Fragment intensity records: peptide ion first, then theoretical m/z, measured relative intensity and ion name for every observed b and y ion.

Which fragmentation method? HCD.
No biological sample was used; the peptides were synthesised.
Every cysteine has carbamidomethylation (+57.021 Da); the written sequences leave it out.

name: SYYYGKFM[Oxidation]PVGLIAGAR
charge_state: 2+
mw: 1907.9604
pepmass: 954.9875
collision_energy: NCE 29
Mass & INTENSITY [%] & annotation \\
853.525 & 100 & y9 \\
414.166 & 44 & b3 \\
1147.629 & 41 & y11 \\
748.408 & 32 & y14^2 \\
829.940 & 30 & y15^2 \\
1000.561 & 27 & y10 \\
909.414 & 26 & b7 \\
666.876 & 26 & y13^2 \\
251.103 & 25 & b2 \\
1332.746 & 24 & y13 \\
657.404 & 21 & y7 \\
638.366 & 17 & y12^2 \\
1056.450 & 13 & b8 \\
374.215 & 11 & y4 \\
487.299 & 8 & y5 \\
1495.809 & 8 & y14 \\
303.178 & 7 & y3 \\
577.229 & 7 & b4 \\
175.119 & 6 & y1 \\
634.251 & 6 & b5 \\
1275.724 & 6 & y12 \\
762.346 & 5 & b6 \\
756.473 & 3 & y8 \\
600.383 & 3 & y6 \\
911.471 & 3 & y16^2 \\
1658.872 & 3 & y15 \\
1252.571 & 2 & b10 \\
1606.797 & 2 & b14 \\
500.784 & 1 & y10^2 \\
END

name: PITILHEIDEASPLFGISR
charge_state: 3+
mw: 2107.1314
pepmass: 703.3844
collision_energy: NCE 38
Mass & INTENSITY [%] & annotation \\
789.462 & 100 & y7 \\
579.325 & 81 & y5 \\
211.144 & 51 & b2 \\
175.119 & 46 & y1 \\
432.257 & 44 & y4 \\
692.409 & 40 & y6 \\
876.494 & 34 & y8 \\
804.461 & 24 & b7 \\
947.531 & 18 & y9 \\
312.192 & 18 & b3 \\
581.311 & 17 & b10^2 \\
395.235 & 16 & y7^2 \\
1191.600 & 15 & y11 \\
516.790 & 15 & b9^2 \\
425.276 & 15 & b4 \\
1032.572 & 15 & b9 \\
675.419 & 14 & b6 \\
402.734 & 13 & b7^2 \\
1161.615 & 13 & b10 \\
1076.573 & 13 & y10 \\
1304.684 & 12 & y12 \\
338.213 & 12 & b6^2 \\
917.545 & 11 & b8 \\
1433.727 & 10 & y13 \\
262.151 & 9 & y2 \\
538.360 & 7 & b5 \\
375.235 & 5 & y3 \\
1232.652 & 5 & b11 \\
1570.786 & 4 & y14 \\
END

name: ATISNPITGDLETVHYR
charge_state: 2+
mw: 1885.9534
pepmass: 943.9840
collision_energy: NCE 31
Mass & INTENSITY [%] & annotation \\
1400.717 & 100 & y12 \\
1190.580 & 66 & y10 \\
1089.532 & 49 & y9 \\
700.862 & 33 & y12^2 \\
917.484 & 27 & y7 \\
475.241 & 25 & y3 \\
675.357 & 16 & y5 \\
1303.664 & 16 & y11 \\
338.182 & 11 & y2 \\
1032.511 & 11 & y8 \\
804.400 & 10 & y6 \\
1514.760 & 10 & y13 \\
373.208 & 9 & b4 \\
175.119 & 9 & y1 \\
173.092 & 9 & b2 \\
1601.792 & 9 & y14 \\
574.310 & 8 & y4 \\
595.794 & 6 & y10^2 \\
487.251 & 6 & b5 \\
584.304 & 4 & b6 \\
757.884 & 4 & y13^2 \\
286.176 & 3 & b3 \\
801.400 & 3 & y14^2 \\
857.942 & 2 & y15^2 \\
908.465 & 2 & y16^2 \\
697.388 & 2 & b7 \\
798.436 & 1 & b8 \\
545.270 & 1 & y9^2 \\
1549.786 & 1 & b15 \\
END

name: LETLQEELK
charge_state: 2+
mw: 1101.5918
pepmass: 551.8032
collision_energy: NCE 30
Mass & INTENSITY [%] & annotation \\
860.472 & 100 & y7 \\
243.134 & 53 & b2 \\
646.341 & 26 & y5 \\
989.515 & 21 & y8 \\
759.425 & 20 & y6 \\
518.282 & 12 & y4 \\
344.182 & 12 & b3 \\
147.113 & 12 & y1 \\
260.197 & 8 & y2 \\
389.239 & 4 & y3 \\
430.740 & 3 & y7^2 \\
714.367 & 3 & b6 \\
585.324 & 2 & b5 \\
323.674 & 1 & y5^2 \\
380.216 & 1 & y6^2 \\
END

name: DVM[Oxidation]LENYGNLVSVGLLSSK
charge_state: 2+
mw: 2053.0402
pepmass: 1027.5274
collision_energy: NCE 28
Mass & INTENSITY [%] & annotation \\
790.467 & 100 & y8 \\
362.138 & 98 & b3 \\
1173.684 & 88 & y12 \\
604.366 & 81 & y6 \\
321.177 & 47 & y3 \\
1450.790 & 42 & y14 \\
889.535 & 40 & y9 \\
881.371 & 40 & b7 \\
1336.747 & 34 & y13 \\
475.222 & 32 & b4 \\
434.261 & 28 & y4 \\
604.265 & 27 & b5 \\
703.435 & 25 & y7 \\
1165.519 & 23 & b10 \\
1002.619 & 18 & y10 \\
1116.662 & 16 & y11 \\
1579.833 & 14 & y15 \\
1264.588 & 13 & b11 \\
718.308 & 12 & b6 \\
234.145 & 12 & y2 \\
1692.917 & 8 & y16 \\
547.345 & 8 & y5 \\
215.103 & 7 & b2 \\
920.480 & 7 & y17^2 \\
938.392 & 5 & b8 \\
1052.435 & 4 & b9 \\
147.113 & 4 & y1 \\
1351.620 & 3 & b12 \\
846.962 & 1 & y16^2 \\
END

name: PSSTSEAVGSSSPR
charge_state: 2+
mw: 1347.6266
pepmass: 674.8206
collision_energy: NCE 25
Mass & INTENSITY [%] & annotation \\
590.289 & 100 & y6 \\
760.395 & 51 & y8 \\
689.358 & 48 & y7 \\
759.352 & 39 & b8 \\
1164.549 & 38 & y12 \\
976.469 & 32 & y10 \\
185.092 & 30 & b2 \\
1077.517 & 29 & y11 \\
889.437 & 28 & y9 \\
660.284 & 26 & b7 \\
1251.581 & 25 & y13 \\
533.268 & 19 & y5 \\
589.246 & 18 & b6 \\
373.172 & 16 & b4 \\
272.124 & 14 & b3 \\
272.172 & 11 & y2 \\
460.204 & 9 & b5 \\
359.204 & 9 & y3 \\
903.405 & 8 & b10 \\
990.437 & 8 & b11 \\
446.236 & 6 & y4 \\
626.294 & 6 & y13^2 \\
816.373 & 6 & b9 \\
END

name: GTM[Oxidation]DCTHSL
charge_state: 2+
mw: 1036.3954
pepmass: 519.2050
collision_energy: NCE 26
Mass & INTENSITY [%] & annotation \\
440.170 & 100 & y7^2 \\
879.333 & 84 & y7 \\
732.298 & 74 & y6 \\
159.076 & 35 & b2 \\
490.694 & 26 & y8^2 \\
617.271 & 17 & y5 \\
219.134 & 15 & y2 \\
END

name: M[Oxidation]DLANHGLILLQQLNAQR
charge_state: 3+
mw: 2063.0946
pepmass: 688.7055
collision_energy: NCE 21
Mass & INTENSITY [%] & annotation \\
547.787 & 100 & b10^2 \\
857.459 & 86 & y7 \\
729.400 & 83 & y6 \\
488.258 & 74 & y4 \\
601.342 & 69 & y5 \\
732.387 & 65 & b13^2 \\
604.329 & 63 & b11^2 \\
981.482 & 54 & b9 \\
1094.566 & 50 & b10 \\
491.245 & 46 & b9^2 \\
668.358 & 43 & b12^2 \\
788.929 & 35 & b14^2 \\
970.543 & 28 & y8 \\
485.775 & 27 & y8^2 \\
1207.650 & 27 & b11 \\
429.233 & 24 & y7^2 \\
374.215 & 22 & y3 \\
868.398 & 20 & b8 \\
542.317 & 19 & y9^2 \\
175.119 & 14 & y1 \\
303.178 & 14 & y2 \\
881.469 & 13 & b16^2 \\
434.703 & 11 & b8^2 \\
845.951 & 11 & b15^2 \\
1083.627 & 11 & y9 \\
365.204 & 11 & y6^2 \\
1335.709 & 7 & b12 \\
376.154 & 6 & b3 \\
263.070 & 6 & b2 \\
945.499 & 6 & b17^2 \\
844.981 & 6 & y15^2 \\
901.523 & 5 & y16^2 \\
809.463 & 3 & y14^2 \\
598.859 & 3 & y10^2 \\
698.293 & 2 & b6 \\
378.161 & 1 & b7^2 \\
END

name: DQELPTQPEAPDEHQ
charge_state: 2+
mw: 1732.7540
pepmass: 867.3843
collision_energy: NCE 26
Mass & INTENSITY [%] & annotation \\
373.135 & 100 & b3 \\
922.390 & 87 & y8 \\
1248.549 & 73 & y11 \\
625.258 & 37 & y5 \\
624.778 & 37 & y11^2 \\
244.093 & 37 & b2 \\
486.219 & 29 & b4 \\
681.320 & 14 & y12^2 \\
696.295 & 13 & y6 \\
812.378 & 12 & b7 \\
794.350 & 6 & b14^2 \\
413.172 & 5 & y7^2 \\
413.178 & 5 & y3 \\
1151.496 & 4 & y10 \\
1361.633 & 4 & y12 \\
284.135 & 3 & y2 \\
1050.449 & 3 & y9 \\
147.076 & 2 & y1 \\
1109.511 & 2 & b10 \\
583.272 & 2 & b5 \\
525.728 & 1 & y9^2 \\
1490.676 & 1 & y13 \\
684.320 & 1 & b6 \\
528.205 & 1 & y4 \\
461.699 & 1 & y8^2 \\
END

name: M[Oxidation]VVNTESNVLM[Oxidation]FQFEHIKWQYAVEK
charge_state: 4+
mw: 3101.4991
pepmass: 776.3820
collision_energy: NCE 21
Mass & INTENSITY [%] & annotation \\
776.061 & 100 & y18^3 \\
1057.032 & 4 & y16^2 \\
919.783 & 4 & y22^3 \\
1000.490 & 4 & y15^2 \\
247.111 & 4 & b2 \\
952.806 & 4 & y23^3 \\
346.180 & 3 & b3 \\
990.456 & 3 & b9 \\
926.973 & 2 & y14^2 \\
891.388 & 2 & b8 \\
881.769 & 2 & y21^3 \\
147.113 & 1 & y1 \\
END

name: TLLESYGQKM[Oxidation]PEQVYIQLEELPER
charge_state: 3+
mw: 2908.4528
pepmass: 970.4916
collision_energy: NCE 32
Mass & INTENSITY [%] & annotation \\
215.139 & 100 & b2 \\
1013.526 & 89 & y8 \\
401.214 & 75 & y3 \\
885.468 & 69 & y7 \\
772.384 & 64 & y6 \\
1289.674 & 62 & y10 \\
175.119 & 59 & y1 \\
1126.610 & 56 & y9 \\
643.341 & 42 & y5 \\
514.298 & 42 & y4 \\
328.223 & 30 & b3 \\
1167.571 & 25 & b10 \\
457.266 & 19 & b4 \\
761.366 & 16 & b13^2 \\
1388.742 & 16 & y11 \\
810.901 & 15 & b14^2 \\
1742.896 & 15 & y14 \\
892.432 & 14 & b15^2 \\
892.441 & 14 & b8 \\
1516.801 & 12 & y12 \\
1198.588 & 11 & b20^2 \\
1291.626 & 10 & y21^2 \\
697.337 & 9 & b12^2 \\
1009.517 & 9 & y16^2 \\
707.361 & 8 & b6 \\
544.298 & 7 & b5 \\
END